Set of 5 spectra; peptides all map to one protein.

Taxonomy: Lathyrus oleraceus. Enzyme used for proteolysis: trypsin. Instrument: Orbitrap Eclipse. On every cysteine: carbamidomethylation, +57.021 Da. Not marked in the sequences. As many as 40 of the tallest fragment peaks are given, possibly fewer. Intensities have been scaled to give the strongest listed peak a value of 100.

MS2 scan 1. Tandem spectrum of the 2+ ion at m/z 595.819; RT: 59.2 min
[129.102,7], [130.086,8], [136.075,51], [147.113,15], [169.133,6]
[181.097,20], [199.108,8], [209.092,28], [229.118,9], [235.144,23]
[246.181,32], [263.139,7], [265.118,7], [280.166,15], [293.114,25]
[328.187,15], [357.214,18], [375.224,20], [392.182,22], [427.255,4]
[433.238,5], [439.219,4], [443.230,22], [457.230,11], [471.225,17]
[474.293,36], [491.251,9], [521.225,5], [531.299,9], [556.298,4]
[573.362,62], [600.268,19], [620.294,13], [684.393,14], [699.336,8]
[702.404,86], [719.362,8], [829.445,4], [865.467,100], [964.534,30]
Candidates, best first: {"EPVYEVVEVK": "99%"}
Explained peaks: 147.113 [y1], 246.181 [y2], 375.224 [y3], 474.293 [y4], 573.362 [y5], 702.404 [y6], 865.467 [y7], 433.238 [y7^2+], 964.534 [y8], 531.299 [y9^2+], 129.102 [y1-18], 130.086 [y1-17], 357.214 [y3-18], 684.393 [y6-18], 209.092 [b2-18], 471.225 [b4-18], 600.268 [b5-18], 699.336 [b6-18], 199.108 [a2], 229.118 [int. EV], 235.144 [int. VY-28], 263.139 [int. VY], 265.118 [int. YE-28], 293.114 [int. YE], 328.187 [int. EVV], 392.182 [int. VYE], 427.255 [int. VVEV], 457.230 [int. EVVE], 491.251 [int. VYEV], 136.075 [imm Y]

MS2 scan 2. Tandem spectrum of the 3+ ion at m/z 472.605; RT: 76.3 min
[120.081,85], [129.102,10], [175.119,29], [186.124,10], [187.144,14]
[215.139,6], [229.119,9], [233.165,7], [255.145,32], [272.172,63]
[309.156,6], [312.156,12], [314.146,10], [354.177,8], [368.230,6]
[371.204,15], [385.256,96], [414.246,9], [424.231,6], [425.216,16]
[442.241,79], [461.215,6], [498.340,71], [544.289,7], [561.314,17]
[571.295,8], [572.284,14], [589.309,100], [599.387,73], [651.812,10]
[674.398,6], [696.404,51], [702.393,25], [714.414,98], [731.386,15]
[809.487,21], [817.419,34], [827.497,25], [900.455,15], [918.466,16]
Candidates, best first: {"KGGQAFLDTLLPR": "99%"}
Explained peaks: 175.119 [y1], 272.172 [y2], 385.256 [y3], 498.340 [y4], 599.387 [y5], 714.414 [y6], 827.497 [y7], 186.124 [b2], 371.204 [b4], 442.241 [b5], 589.309 [b6], 702.393 [b7], 817.419 [b8], 918.466 [b9], 255.145 [y2-17], 368.230 [y3-17], 696.404 [y6-18], 809.487 [y7-18], 354.177 [b4-17], 424.231 [b5-18], 425.216 [b5-17], 571.295 [b6-18], 572.284 [b6-17], 900.455 [b9-18], 414.246 [a5], 561.314 [a6], 674.398 [a7], 187.144 [int. TL-28], 215.139 [int. TL], 229.119 [int. LD], 314.146 [int. GGQA], 120.081 [imm F]

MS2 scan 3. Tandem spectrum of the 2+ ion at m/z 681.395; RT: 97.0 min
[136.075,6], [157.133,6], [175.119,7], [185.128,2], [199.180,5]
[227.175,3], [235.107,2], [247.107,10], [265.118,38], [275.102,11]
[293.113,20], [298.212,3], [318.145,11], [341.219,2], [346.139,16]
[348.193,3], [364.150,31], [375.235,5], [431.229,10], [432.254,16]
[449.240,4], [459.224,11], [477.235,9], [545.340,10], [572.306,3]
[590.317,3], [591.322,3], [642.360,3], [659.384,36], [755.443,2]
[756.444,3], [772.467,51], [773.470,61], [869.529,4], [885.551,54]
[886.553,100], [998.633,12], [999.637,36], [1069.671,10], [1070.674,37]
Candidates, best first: {"EYAILLNLGSLR": "99%"}
Explained peaks: 175.119 [y1], 375.235 [y3], 432.254 [y4], 545.340 [y5], 659.384 [y6], 772.467 [y7], 885.551 [y8], 998.633 [y9], 1069.671 [y10], 293.113 [b2], 364.150 [b3], 477.235 [b4], 590.317 [b5], 642.360 [y6-17], 755.443 [y7-17], 275.102 [b2-18], 346.139 [b3-18], 459.224 [b4-18], 572.306 [b5-18], 265.118 [a2], 449.240 [a4], 157.133 [int. AI-28], 185.128 [int. AI], 199.180 [int. IL-28], 227.175 [int. IL], 235.107 [int. YA], 298.212 [int. AIL], 341.219 [int. LLN], 348.193 [int. YAI], 136.075 [imm Y]

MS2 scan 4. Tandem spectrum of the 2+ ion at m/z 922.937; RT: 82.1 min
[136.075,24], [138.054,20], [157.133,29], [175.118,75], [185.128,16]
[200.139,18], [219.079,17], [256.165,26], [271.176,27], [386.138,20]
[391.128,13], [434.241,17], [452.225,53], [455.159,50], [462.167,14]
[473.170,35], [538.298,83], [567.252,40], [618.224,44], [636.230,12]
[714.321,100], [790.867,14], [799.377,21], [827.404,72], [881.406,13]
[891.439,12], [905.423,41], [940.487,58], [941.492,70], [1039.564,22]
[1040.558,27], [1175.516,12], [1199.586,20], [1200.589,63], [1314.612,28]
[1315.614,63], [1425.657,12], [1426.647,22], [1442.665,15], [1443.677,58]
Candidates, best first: {"AIAM[Oxidation]QDCVLIFDYNR": "99%"}
Explained peaks: 175.118 [y1], 452.225 [y3], 567.252 [y4], 714.321 [y5], 827.404 [y6], 940.487 [y7], 1039.564 [y8], 1199.586 [y9], 1314.612 [y10], 1442.665 [y11], 185.128 [b2], 256.165 [b3], 1425.657 [y11-17], 157.133 [a2], 219.079 [int. AM[Oxidation]], 391.128 [int. M[Oxidation]QD], 462.167 [int. AM[Oxidation]QD], 136.075 [imm Y]

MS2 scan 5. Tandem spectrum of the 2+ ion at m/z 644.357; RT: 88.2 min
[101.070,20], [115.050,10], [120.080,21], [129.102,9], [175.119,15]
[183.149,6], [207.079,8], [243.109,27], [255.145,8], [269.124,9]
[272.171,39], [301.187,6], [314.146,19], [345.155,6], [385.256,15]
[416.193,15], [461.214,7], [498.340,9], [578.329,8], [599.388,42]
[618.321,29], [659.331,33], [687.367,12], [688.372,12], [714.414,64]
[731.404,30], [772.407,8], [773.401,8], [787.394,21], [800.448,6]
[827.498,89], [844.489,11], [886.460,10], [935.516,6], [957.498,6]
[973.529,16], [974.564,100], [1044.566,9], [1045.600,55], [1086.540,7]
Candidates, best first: {"GGQAFLDTLLPR": "99%"}
Explained peaks: 175.119 [y1], 272.171 [y2], 385.256 [y3], 498.340 [y4], 599.388 [y5], 714.414 [y6], 827.498 [y7], 974.564 [y8], 1045.600 [y9], 115.050 [b2], 243.109 [b3], 314.146 [b4], 461.214 [b5], 255.145 [y2-17], 578.329 [y10-18^2+], 101.070 [imm Q], 120.080 [imm F]
Probable co-eluting peptide: ASGLKDSQVAEILNEISR (3+, m/z 644.01): 618.321 [y5], 659.331 [b7], 731.404 [y6], 787.394 [b8], 844.489 [y7], 886.460 [b9], 957.498 [b10], 973.529 [y8], 1044.566 [y9], 1086.540 [b11]

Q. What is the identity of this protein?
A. Magnesium transporter (KIW84_057140, A0A9D4X523, Pisum sativum).

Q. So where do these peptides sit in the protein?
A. EPVYEVVEVK (121-130), EYAILLNLGSLR (176-187), AIAMQDCVLIFDYNR (188-202), KGGQAFLDTLLPR (203-215), GGQAFLDTLLPR (204-215).

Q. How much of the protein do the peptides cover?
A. Sequence coverage is 11% (50 of 453 residues).